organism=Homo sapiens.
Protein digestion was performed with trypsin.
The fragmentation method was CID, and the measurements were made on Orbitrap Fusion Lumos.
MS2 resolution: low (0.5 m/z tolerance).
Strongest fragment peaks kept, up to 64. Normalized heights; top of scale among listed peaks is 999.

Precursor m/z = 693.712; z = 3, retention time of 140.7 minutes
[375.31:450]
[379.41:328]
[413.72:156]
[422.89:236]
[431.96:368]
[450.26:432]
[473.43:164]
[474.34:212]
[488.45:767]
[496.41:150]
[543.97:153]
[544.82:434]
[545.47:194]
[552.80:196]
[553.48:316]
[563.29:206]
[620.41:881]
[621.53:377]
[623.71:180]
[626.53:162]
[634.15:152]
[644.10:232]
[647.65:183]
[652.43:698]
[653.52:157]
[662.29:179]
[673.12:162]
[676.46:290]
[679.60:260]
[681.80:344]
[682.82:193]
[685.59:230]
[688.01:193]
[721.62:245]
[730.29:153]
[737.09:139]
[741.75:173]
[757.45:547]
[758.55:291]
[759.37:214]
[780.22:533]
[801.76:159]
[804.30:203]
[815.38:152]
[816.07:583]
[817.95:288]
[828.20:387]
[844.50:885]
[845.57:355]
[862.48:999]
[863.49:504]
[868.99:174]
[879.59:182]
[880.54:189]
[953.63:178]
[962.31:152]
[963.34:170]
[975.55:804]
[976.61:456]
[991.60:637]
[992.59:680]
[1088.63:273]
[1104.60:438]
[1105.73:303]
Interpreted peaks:
m/z 862.48: b6+
m/z 844.50: y8+
m/z 620.41: y6+
m/z 975.55: b7+
m/z 652.43: b4+
m/z 991.60: y9+
m/z 757.45: y7+
m/z 863.49: b6+ M+1
m/z 976.61: b7+ M+1
m/z 375.31: y3-H2O+ or b5++
m/z 1104.60: y10+
m/z 544.82: b8++
m/z 450.26: y4+
m/z 621.53: y6+ M+1
m/z 845.57: y8+ M+1
m/z 379.41: y7++
m/z 1105.73: y10+ M+1
m/z 758.55: y7+ M+1
m/z 1088.63: b8+
m/z 721.62: b11-H2O++
m/z 422.89: y8++
m/z 563.29: y5+
m/z 552.80: y10++
m/z 688.01: prec-H2O+++
m/z 879.59: b15++
m/z 653.52: b4+ M+1
m/z 496.41: y9++
Assignment: (+229.16)-DSGYPLIIFSHGLGAFR (99%)
Mods: a TMT 6/10/11-plex tag on the N-terminus | Elemental formula: C95[13C]4H148N23[15N]O25 | Calculated monoisotopic mass: 2078.1152 Da | Share of listed intensity explained: 55% | Backbone bonds with an ion: 10 of 16 | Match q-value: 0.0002 | From protein: Platelet-activating factor acetylhydrolase 2, cytoplasmic (PAFAH2, Q99487) | Neutral mass: 2078.114 Da | Order not fixed by the main ion series: D1-Y4, P5-L6, G14-A15, F16-R17